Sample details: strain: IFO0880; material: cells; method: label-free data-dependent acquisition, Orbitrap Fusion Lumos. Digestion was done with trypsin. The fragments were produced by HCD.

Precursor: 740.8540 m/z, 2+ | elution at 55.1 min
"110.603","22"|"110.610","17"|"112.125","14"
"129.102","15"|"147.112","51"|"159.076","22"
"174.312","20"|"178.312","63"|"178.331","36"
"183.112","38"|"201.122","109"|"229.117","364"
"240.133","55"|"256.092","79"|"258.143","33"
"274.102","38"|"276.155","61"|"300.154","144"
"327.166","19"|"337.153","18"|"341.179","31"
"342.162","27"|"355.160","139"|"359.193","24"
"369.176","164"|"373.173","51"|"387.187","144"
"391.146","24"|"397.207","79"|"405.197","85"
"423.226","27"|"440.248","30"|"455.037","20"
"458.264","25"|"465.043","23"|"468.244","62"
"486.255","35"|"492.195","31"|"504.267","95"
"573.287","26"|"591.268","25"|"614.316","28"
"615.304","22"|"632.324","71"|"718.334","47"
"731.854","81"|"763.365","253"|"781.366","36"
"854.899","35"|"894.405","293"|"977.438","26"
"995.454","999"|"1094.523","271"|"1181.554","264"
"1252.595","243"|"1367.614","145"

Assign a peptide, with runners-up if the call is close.
IDASVTMMQVEEK
Certainty: 0.99

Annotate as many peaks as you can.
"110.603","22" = unknown|"110.610","17" = unknown|"112.125","14" = unknown
"129.102","15" = y1-H2O|"147.112","51" = y1|"159.076","22" = int(AS)
"174.312","20" = unknown|"178.312","63" = unknown|"178.331","36" = unknown
"183.112","38" = unknown|"201.122","109" = a2|"229.117","364" = b2
"240.133","55" = unknown|"256.092","79" = int(DAS-H2O)|"258.143","33" = y2-H2O
"274.102","38" = int(DAS)|"276.155","61" = y2|"300.154","144" = b3
"327.166","19" = unknown|"337.153","18" = unknown|"341.179","31" = unknown
"342.162","27" = unknown|"355.160","139" = unknown|"359.193","24" = a4
"369.176","164" = b4-H2O|"373.173","51" = int(DASV)|"387.187","144" = b4
"391.146","24" = int(MMQ)|"397.207","79" = unknown|"405.197","85" = y3
"423.226","27" = unknown|"440.248","30" = unknown|"455.037","20" = unknown
"458.264","25" = unknown|"465.043","23" = unknown|"468.244","62" = b5-H2O
"486.255","35" = b5|"492.195","31" = int(TMMQ)|"504.267","95" = y4
"573.287","26" = unknown|"591.268","25" = unknown|"614.316","28" = y5-H2O
"615.304","22" = y5-NH3|"632.324","71" = y5|"718.334","47" = unknown
"731.854","81" = precursor-H2O++|"763.365","253" = y6|"781.366","36" = unknown
"854.899","35" = unknown|"894.405","293" = y7|"977.438","26" = b9
"995.454","999" = y8|"1094.523","271" = y9|"1181.554","264" = y10
"1252.595","243" = y11|"1367.614","145" = y12

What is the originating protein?
26S proteasome regulatory subunit 7 homolog (Rt10032_c08g3519, A0A511KGM9, Rhodotorula toruloides), residues 173 to 185; number of other genes with the same peptide: 3.